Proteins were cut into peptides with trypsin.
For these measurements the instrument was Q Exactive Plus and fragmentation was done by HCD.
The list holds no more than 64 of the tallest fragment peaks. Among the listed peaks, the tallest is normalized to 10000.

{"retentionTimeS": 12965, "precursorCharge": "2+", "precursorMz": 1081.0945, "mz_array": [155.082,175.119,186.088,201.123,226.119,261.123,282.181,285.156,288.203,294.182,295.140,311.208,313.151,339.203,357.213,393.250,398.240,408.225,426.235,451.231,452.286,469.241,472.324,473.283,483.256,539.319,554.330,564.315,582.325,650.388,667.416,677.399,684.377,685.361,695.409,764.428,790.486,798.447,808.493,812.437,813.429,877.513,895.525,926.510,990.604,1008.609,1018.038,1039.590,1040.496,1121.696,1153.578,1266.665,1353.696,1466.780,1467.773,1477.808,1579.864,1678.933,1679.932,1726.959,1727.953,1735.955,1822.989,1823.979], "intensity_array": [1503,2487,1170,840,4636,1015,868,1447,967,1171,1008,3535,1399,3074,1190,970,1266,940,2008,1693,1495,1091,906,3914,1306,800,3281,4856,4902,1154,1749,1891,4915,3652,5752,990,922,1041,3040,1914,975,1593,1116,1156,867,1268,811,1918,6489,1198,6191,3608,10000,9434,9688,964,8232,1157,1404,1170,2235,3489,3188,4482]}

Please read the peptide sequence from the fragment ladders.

Precursor (2+) at m/z 1081.0945: neutral mass 2160.174 Da.

Stepping through the y ions from the C-terminus, beginning from water plus a proton (19.018):
y1 175.119: +156.101 = R
y2 288.203: +113.084 = L/I
y4 473.283: +185.080 = a gap, perhaps A + N, or G + Q
y6 684.377: +211.094 = a gap, perhaps N + P
y7 812.437: +128.060 = Q
y8 1040.496: +228.059 = C(+125.05)
y9 1153.578: +113.082 = L/I
y10 1266.665: +113.087 = L/I
y11 1353.696: +87.031 = S
y12 1466.780: +113.084 = L/I
y13 1579.864: +113.084 = L/I
y14 1678.933: +99.069 = V
y15 1735.955: +57.022 = G
y16 1822.989: +87.034 = S
Step from the last y ion to MH+: 338.19 = residues not identified by this step

b series, reading in from the N-terminus, initial value a proton (1.007):
b2 155.082: +154.075 = a gap, perhaps G + P
b3 226.119: +71.037 = A
b4 339.203: +113.084 = L/I
b5 426.235: +87.032 = S
b6 483.256: +57.021 = G
b7 582.325: +99.069 = V
b8 695.409: +113.084 = L/I
b9 808.493: +113.084 = L/I
b10 895.525: +87.032 = S
b11 1008.609: +113.084 = L/I
b12 1121.696: +113.087 = L/I
b14 1477.808: +356.112 = a gap, perhaps C(+125.05) + Q

Sequence with mass gaps: <154.075>ALSGVLLSLLC(+125.05)Q<211.094><185.080>LR. Mass does not tell L from I, so L stands for either.

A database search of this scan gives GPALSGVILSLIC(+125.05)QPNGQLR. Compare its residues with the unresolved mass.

GP accounts for the 154.075 gap (calc. 154.074).
PN accounts for the 211.094 gap (calc. 211.096).
GQ accounts for the 185.080 gap (calc. 185.080).
Total: 2160.173 Da calculated, 2160.174 Da from the precursor.

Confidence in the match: 0.99
Labelled peaks: y1 175.119; y2 288.203; y4 473.283; y6 684.377; y7 812.437; y8 1040.496; y9 1153.578; y10 1266.665; y11 1353.696; y12 1466.780; y13 1579.864; y14 1678.933; y15 1735.955; y16 1822.989; b2 155.082; b3 226.119; b4 339.203; b5 426.235; b6 483.256; b7 582.325; b8 695.409; b9 808.493; b10 895.525; b11 1008.609; b12 1121.696; b14 1477.808; b5-18 408.225; b7-18 564.315; b8-18 677.399; b9-18 790.486; b10-18 877.513; b11-18 990.604; a4 311.208; a7 554.330; a8 667.416; int(LS) 201.123; int(PAL) 282.181; int(LSGV) 357.213; y12 13C 1467.773; y14 13C 1679.932; y16 13C 1823.979
Another precursor seems to contribute: GQVLSVTVDEEQIIPYINTVLQNPDLALR (3+), giving b2 186.088; b3 285.156; b4 398.240; y4 472.324; y7 798.447; y8 926.510; y9 1039.590; y15 1726.959